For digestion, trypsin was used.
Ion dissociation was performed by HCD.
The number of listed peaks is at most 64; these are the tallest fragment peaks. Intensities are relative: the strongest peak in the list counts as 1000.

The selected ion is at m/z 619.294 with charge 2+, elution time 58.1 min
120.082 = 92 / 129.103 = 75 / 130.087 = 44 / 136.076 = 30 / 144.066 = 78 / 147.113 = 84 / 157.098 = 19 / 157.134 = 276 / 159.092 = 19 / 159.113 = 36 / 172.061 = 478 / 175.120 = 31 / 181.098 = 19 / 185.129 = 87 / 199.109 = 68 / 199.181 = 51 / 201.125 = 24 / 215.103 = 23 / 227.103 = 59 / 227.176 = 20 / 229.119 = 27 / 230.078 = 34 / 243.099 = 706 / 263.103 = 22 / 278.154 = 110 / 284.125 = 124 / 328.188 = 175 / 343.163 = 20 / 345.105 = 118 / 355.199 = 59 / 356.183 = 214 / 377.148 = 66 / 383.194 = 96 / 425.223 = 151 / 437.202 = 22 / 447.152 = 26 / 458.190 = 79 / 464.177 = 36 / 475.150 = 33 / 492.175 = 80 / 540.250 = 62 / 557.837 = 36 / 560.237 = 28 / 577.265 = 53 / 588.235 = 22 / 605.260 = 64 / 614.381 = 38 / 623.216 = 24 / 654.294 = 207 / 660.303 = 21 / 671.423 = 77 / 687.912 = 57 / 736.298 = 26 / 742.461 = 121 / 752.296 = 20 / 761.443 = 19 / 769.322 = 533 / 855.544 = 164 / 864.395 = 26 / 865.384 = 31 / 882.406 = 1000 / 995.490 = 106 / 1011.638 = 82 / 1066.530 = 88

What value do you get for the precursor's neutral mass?
That works out to 1236.573 Da: (m/z − 1.00728) × 2.

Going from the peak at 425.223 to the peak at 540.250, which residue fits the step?
That is a gap of 115.027, so it matches aspartate (D) (residue mass 115.027).

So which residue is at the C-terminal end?
Lysine (K)

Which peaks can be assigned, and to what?
- y1 +K, 147.113
- y2 +M, 278.154
- y3 +F, 425.223
- y4 +D, 540.250
- y5 +N, 654.294
- y6 +D, 769.322
- y7 +L, 882.406
- y8 +I, 995.490
- y9 +A, 1066.530
- b1 +(+42.01)-E, 172.061
- b2 +A, 243.099
- b3 +I, 356.183
- y1-H2O, 129.103
- y1-NH3, 130.087
- y6-NH3, 752.296
- y7-H2O, 864.395
- y7-NH3, 865.384
- a1, 144.066
- a2, 215.103
- a3, 328.188
- int(AI-CO), 157.134
- int(AI), 185.129
- int(IL-CO), 199.181
- int(LD-CO), 201.125
- int(IL), 227.176
- int(LD), 229.119
- int(DN), 230.078
- int(DF), 263.103
- int(LDN), 343.163
- int(DND), 345.105
- int(NDF), 377.148
- int(LDND), 458.190
- int(DNDF), 492.175
- immonium F, 120.082

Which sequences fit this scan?
(+42.01)-EAILDNDFMK
Estimated confidence: 99%

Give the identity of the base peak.
The signal at m/z 882.406 corresponds to y7, namely the last 7 residues (LDNDFMK), charge 1+.

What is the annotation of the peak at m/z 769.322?
It is y6 at m/z 769.322: the last 6 residues (DNDFMK), charge 1+.

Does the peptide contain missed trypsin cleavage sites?
None.